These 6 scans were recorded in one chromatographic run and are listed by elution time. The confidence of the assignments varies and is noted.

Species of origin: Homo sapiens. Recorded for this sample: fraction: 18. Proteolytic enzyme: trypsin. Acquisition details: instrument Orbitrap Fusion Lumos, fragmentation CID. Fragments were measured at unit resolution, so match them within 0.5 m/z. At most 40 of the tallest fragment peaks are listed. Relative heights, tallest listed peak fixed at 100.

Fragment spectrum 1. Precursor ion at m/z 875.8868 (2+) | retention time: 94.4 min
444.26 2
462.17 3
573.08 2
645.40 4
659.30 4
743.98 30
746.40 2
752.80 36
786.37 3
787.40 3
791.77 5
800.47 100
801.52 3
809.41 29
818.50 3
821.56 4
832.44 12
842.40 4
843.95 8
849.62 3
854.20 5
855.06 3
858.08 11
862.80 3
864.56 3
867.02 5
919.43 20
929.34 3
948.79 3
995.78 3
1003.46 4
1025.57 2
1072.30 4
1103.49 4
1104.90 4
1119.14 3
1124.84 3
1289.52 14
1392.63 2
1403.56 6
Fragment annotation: 444.26: y4-H2O, 462.17: y4, 645.40: b3, 832.44: y7, 867.02: precursor-H2O^2, 919.43: b5, 1103.49: b7, 1289.52: b8, 1403.56: b9
Likeliest peptide: (tmt)-WNDNC(cam)PSWNTID - 85%; else none of these - 15%

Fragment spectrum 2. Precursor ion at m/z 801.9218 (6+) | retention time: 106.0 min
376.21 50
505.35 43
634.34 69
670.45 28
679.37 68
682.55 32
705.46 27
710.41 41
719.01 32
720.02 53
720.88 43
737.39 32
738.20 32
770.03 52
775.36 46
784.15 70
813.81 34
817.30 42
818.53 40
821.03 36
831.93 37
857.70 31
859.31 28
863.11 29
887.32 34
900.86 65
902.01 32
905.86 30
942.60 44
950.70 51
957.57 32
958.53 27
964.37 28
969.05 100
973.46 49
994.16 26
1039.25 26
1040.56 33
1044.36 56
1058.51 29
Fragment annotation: 376.21: y1, 505.35: y2, 634.34: y3, 705.46: y4, 1039.25: b17^2
Likeliest peptide: (tmt)-IINLDNESQTTSSSNNEK(tmt)PGEQEK(tmt)EEDIAVLAEEK(tmt) via the M+1 peak - 50%; else none of these - 50%

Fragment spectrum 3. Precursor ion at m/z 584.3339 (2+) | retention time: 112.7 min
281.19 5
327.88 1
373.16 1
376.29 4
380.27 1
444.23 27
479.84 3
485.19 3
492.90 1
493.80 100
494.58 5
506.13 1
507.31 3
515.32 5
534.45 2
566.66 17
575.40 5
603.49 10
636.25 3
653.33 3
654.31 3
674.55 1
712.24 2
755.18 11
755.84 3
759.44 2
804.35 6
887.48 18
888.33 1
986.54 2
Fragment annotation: 281.19: y2, 515.32: b3, 575.40: precursor-H2O^2, 636.25: y5-NH3, 653.33: y5, 759.44: b5, 887.48: b6, 888.33: b6 iso1, 986.54: b7
Likeliest peptide: (tmt)-IATPFQVY - 80%; else none of these - 20%

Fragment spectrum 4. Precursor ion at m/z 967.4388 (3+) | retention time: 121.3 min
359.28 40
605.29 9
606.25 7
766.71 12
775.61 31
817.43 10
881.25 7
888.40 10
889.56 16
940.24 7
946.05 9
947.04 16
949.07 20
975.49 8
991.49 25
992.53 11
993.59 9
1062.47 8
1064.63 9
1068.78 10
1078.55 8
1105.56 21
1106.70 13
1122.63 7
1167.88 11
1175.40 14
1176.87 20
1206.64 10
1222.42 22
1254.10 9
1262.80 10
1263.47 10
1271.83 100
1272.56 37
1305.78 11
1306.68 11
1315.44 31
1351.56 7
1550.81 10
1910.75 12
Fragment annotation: 359.28: y3, 605.29: y5, 775.61: b13^2, 817.43: b6, 888.40: b7, 889.56: b15-H2O^2, 975.49: b8, 991.49: y8, 992.53: y8 iso1, 1062.47: b9, 1068.78: b18^2, 1105.56: y9, 1106.70: y9 iso1, 1222.42: b20^2, 1262.80: b21-H2O^2, 1271.83: b21^2, 1315.44: b22^2, 1351.56: y11
Likeliest peptide: (tmt)-N(deam)SASQVASSLENMDMNPEC(cam)FVSPR - 75%; else (tmt)-NSASQ(deam)VASSLENMDMNPEC(cam)FVSPR - 15%

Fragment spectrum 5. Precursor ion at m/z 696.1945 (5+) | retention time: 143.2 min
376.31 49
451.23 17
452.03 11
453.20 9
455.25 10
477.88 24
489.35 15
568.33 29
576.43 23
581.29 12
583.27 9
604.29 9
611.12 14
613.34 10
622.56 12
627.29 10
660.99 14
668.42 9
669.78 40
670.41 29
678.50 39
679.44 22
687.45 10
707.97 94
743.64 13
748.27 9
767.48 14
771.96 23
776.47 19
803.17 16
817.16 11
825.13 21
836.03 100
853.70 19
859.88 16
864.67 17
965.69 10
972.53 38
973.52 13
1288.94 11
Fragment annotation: 376.31: y1, 451.23: y6^2, 489.35: y2, 576.43: y3, 622.56: b10^2, 668.42: b4-NH3, 707.97: y17^3, 776.47: y12^2, 825.13: y13^2, 836.03: y21^3, 972.53: b7, 973.52: b7 iso1, 1288.94: b22^2
Likeliest peptide: (tmt)-LVQN(deam)GTEPSSLPFLDPNARPLVPEVSIK(tmt) - 75%; else (tmt)-LVQ(deam)NGTEPSSLPFLDPNARPLVPEVSIK(tmt) - 5%; else none of these - 20%

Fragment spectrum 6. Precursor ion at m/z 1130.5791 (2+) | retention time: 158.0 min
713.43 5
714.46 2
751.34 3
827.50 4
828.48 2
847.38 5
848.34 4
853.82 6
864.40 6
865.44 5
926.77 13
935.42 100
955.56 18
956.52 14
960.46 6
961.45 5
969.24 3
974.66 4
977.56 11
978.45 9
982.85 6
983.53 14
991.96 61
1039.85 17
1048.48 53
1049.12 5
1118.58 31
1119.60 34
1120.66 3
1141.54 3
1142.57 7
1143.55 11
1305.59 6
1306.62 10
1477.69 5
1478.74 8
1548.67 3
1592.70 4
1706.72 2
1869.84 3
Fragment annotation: 713.43: b4, 714.46: b4 iso1, 827.50: b5, 828.48: b5 iso1, 955.56: b6, 956.52: b6 iso1, 1118.58: b7, 1142.57: y9, 1305.59: y10, 1477.69: b10
Likeliest peptide: (tmt)-LEQLNQYPDFNNYLIF - 90%